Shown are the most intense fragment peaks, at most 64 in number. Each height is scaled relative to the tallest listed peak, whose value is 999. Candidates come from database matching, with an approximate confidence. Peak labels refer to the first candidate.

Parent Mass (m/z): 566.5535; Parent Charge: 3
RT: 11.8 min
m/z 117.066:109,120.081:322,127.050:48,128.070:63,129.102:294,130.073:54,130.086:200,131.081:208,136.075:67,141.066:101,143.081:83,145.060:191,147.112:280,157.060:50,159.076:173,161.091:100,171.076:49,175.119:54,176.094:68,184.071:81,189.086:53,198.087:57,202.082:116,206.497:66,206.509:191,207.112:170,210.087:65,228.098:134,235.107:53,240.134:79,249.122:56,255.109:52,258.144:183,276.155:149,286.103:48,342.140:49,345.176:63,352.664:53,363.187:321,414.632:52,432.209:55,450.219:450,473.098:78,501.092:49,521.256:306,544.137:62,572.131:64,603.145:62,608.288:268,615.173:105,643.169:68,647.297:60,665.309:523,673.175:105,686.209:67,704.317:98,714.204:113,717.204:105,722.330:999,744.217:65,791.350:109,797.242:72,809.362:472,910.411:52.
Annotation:
147.112 → y1
276.155 → y2
363.187 → y3
450.219 → y4
521.256 → y5
608.288 → y6
665.309 → y7
722.330 → y8
809.362 → y9
910.411 → y10
159.076 → b2
717.204 → b7
129.102 → y1-H2O
130.086 → y1-NH3
258.144 → y2-H2O
345.176 → y3-H2O
432.209 → y4-H2O
647.297 → y7-H2O
704.317 → y8-H2O
352.664 → y8-H2O^2
791.350 → y9-H2O
141.066 → b2-H2O
228.098 → b3-H2O
131.081 → a2
117.066 → int SG-CO
127.050 → int SG-H2O
143.081 → int AA
145.060 → int SG
161.091 → int TS-CO
171.076 → int TS-H2O
184.071 → int SGG-H2O
189.086 → int TS
202.082 → int SGG
207.112 → int SF-CO
235.107 → int SF
120.081 → imm F
Call: GTSFEAAATSGGSASSEK + an iron(III) ion in place of three protons (+52.911 Da) (site open) - very likely, 90%
Source protein: Electron transfer flavoprotein subunit alpha, mitochondrial (Etfa, Q99LC5)
Species: Mus musculus
Neutral mass: 1696.639 Da

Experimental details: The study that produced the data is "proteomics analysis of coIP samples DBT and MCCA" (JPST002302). This one is from Mus musculus. Recorded for this sample: genotype: wild type; treatment: IgG control pull-down. Digestion was done with trypsin. The instrument in this experiment was Q Exactive; ions were fragmented by HCD.